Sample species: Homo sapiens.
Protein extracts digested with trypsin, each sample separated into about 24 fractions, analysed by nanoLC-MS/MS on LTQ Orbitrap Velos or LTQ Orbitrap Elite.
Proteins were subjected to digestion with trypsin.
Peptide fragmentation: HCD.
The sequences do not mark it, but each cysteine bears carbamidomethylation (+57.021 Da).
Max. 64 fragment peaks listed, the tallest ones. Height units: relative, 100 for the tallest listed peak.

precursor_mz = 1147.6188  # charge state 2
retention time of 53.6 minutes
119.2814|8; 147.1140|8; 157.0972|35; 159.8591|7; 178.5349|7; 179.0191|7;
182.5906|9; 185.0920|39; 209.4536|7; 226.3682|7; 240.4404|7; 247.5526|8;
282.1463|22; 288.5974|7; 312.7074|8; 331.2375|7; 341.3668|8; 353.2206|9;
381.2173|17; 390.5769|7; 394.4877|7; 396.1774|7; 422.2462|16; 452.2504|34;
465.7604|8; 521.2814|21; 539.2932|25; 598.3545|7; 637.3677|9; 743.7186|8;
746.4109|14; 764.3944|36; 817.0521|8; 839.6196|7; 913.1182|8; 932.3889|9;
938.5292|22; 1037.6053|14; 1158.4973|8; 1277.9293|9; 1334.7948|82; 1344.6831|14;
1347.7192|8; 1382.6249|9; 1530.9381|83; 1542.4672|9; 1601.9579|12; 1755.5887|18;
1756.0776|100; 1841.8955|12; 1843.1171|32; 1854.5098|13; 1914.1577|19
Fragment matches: 147.1140 (y1 +K); 185.0920 (b2 +SP); 282.1463 (b3 +P); 381.2173 (b4 +V); 452.2504 (b5 +A); 764.3944 (b9); 521.2814 (b6-H2O); 157.0972 (a2); 353.2206 (a4)
Call: SPPVASPGAPVPSLVSFSAGLTQK, probability 90%
Molecular formula: C104H168N26O32
Calculated mass: 2293.2318 Da
Species: Homo sapiens
Observed mass: 2293.223 Da